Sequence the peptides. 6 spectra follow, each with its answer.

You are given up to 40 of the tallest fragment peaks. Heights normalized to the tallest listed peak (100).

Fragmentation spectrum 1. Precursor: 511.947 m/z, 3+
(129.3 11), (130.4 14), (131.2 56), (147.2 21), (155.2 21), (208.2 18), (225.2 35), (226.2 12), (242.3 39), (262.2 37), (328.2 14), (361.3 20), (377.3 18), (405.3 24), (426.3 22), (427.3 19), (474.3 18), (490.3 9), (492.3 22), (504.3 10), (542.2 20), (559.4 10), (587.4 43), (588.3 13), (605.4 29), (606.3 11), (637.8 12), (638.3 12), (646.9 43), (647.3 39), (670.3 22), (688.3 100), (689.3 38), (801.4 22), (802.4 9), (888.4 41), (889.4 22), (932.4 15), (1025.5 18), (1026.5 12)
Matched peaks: {"147.2": "y1", "262.2": "y2", "361.3": "y3", "490.3": "y4", "688.3": "y6", "801.4": "y7", "888.4": "y8", "1025.5": "y9", "646.9": "y12++", "242.3": "b2", "587.4": "b11++", "670.3": "y6-H2O", "504.3": "y9-H2O++", "225.2": "b2-NH3", "492.3": "b5-NH3", "689.3": "y6 iso1", "802.4": "y7 iso1", "889.4": "y8 iso1", "1026.5": "y9 iso1"}
Leading candidate: LQPGLHSIPTEVDK
Posterior probability: 0.98
Intensity explained: 58% | Bond coverage: 9 of 13 | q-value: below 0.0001 | Protein's organism: Trichodesmium erythraeum | Observed mass: 1532.819 Da

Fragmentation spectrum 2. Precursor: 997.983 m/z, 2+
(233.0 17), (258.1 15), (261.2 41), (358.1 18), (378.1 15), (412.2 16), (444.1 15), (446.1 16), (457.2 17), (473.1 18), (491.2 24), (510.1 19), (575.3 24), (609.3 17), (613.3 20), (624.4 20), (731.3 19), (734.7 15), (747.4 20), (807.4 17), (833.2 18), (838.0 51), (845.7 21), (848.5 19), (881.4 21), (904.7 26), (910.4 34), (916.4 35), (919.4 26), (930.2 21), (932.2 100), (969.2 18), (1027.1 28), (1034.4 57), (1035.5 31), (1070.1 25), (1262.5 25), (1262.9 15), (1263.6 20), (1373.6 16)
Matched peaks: {"446.1": "y4", "575.3": "y5", "747.4": "y7", "919.4": "y9", "1034.4": "y10", "1262.5": "y12", "261.2": "b2", "491.2": "b4", "848.5": "b7", "258.1": "y2-NH3", "1373.6": "y13-H2O", "358.1": "b3-H2O", "473.1": "b4-H2O", "233.0": "a2", "1035.5": "y10 iso1"}
Leading candidate: IFDDLEDIDTAATEGNKK
Posterior probability: 0.99
Intensity explained: 37% | Bond coverage: 9 of 17 | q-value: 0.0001 | Protein's organism: Trichodesmium erythraeum | Observed mass: 1993.951 Da

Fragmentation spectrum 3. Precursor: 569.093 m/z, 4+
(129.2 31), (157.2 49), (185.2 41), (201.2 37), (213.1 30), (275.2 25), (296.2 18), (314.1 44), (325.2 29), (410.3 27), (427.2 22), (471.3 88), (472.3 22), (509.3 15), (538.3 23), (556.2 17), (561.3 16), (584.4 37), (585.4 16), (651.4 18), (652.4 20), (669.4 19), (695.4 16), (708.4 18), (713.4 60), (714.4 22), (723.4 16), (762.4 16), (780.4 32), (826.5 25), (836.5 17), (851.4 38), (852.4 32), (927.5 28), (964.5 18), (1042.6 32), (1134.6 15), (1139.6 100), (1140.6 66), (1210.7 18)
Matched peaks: {"275.2": "y2", "471.3": "y4", "584.4": "y5", "713.4": "y6", "826.5": "y7", "927.5": "y8", "1042.6": "y9", "1139.6": "y10", "1210.7": "y11", "185.2": "b2", "314.1": "b3", "427.2": "b4", "652.4": "b6", "836.5": "b8", "964.5": "b9", "1134.6": "b11", "695.4": "y6-H2O", "561.3": "y10-H2O++", "296.2": "b3-H2O", "538.3": "b5-NH3", "157.2": "a2", "472.3": "y4 iso1", "585.4": "y5 iso1", "714.4": "y6 iso1", "1140.6": "y10 iso1"}
Leading candidate: LAELKPIAQVAPDTIELPVKK
Posterior probability: 0.99
Intensity explained: 69% | Bond coverage: 15 of 20 | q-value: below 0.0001 | Protein's organism: Trichodesmium erythraeum | Observed mass: 2272.343 Da

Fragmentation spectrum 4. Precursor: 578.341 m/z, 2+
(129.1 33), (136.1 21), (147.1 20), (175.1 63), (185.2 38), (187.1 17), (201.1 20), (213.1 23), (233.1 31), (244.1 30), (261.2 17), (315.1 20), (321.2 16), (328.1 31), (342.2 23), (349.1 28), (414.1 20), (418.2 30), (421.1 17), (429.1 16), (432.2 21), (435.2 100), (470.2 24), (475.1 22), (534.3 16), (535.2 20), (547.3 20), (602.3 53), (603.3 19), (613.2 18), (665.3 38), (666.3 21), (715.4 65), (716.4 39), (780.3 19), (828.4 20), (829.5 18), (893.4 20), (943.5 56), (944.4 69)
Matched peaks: {"175.1": "y1", "602.3": "y5", "715.4": "y6", "828.4": "y7", "943.5": "y8", "213.1": "b2", "328.1": "b3", "470.2": "y4-H2O", "349.1": "y6-H2O++", "185.2": "a2", "603.3": "y5 iso1", "716.4": "y6 iso1"}
Leading candidate: VLDILNAELR
Posterior probability: 0.99
Intensity explained: 38% | Bond coverage: 5 of 9 | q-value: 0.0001 | Protein's organism: Trichodesmium erythraeum | Observed mass: 1154.667 Da

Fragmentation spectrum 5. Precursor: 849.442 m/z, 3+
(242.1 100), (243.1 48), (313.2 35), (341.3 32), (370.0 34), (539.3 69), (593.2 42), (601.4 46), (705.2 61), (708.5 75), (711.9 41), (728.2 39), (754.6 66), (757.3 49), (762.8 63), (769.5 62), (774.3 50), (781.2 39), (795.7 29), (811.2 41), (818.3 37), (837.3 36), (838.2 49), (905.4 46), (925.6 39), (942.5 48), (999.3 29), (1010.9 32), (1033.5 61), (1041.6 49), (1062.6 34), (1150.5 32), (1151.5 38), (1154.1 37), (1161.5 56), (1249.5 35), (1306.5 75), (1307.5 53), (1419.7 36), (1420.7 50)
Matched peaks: {"837.3": "y7", "1150.5": "y10", "1249.5": "y11", "1306.5": "y12", "1419.7": "y13", "795.7": "y15++", "1010.9": "y19++", "711.9": "y20+++", "242.1": "b2", "313.2": "b3", "728.2": "b7", "754.6": "b15-H2O++", "1307.5": "y12 iso1"}
Leading candidate: IQATLSNQTGILGVELAC[Carbamidomethyl]DKEGTK
Posterior probability: 0.90
Intensity explained: 32% | Bond coverage: 11 of 23 | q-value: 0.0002 | Protein's organism: Trichodesmium erythraeum | Observed mass: 2545.304 Da

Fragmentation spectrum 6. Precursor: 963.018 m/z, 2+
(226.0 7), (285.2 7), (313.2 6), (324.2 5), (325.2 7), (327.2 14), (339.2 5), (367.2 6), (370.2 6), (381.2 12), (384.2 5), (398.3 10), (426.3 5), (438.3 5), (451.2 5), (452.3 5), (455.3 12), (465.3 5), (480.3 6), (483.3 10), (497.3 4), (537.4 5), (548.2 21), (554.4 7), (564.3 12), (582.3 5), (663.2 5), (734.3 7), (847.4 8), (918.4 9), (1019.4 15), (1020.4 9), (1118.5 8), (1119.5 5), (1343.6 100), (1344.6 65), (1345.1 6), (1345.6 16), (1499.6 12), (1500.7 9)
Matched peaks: {"548.2": "y5", "663.2": "y6", "734.3": "y7", "847.4": "y8", "918.4": "y9", "1019.4": "y10", "1118.5": "y11", "1343.6": "y13", "1499.6": "y15", "327.2": "b4", "426.3": "b5", "483.3": "b6", "582.3": "b7", "370.2": "y4-H2O", "465.3": "b6-H2O", "564.3": "b7-H2O", "398.3": "a5", "455.3": "a6", "554.4": "a7", "1020.4": "y10 iso1", "1119.5": "y11 iso1", "1344.6": "y13 iso1", "1500.7": "y15 iso1"}
Leading candidate: GVLGVGVPQVTAIADC[Carbamidomethyl]AAAR
Posterior probability: 0.99
Intensity explained: 76% | Bond coverage: 11 of 19 | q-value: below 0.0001 | Protein's organism: Trichodesmium erythraeum | Observed mass: 1924.021 Da

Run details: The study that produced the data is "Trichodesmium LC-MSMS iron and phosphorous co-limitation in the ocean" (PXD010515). organism=Trichodesmium erythraeum IMS101. Experimental condition: strain: IMS101. The protein sample was treated with trypsin for digestion. The instrument used was Orbitrap Fusion. Fragment m/z values are accurate only to about 0.5.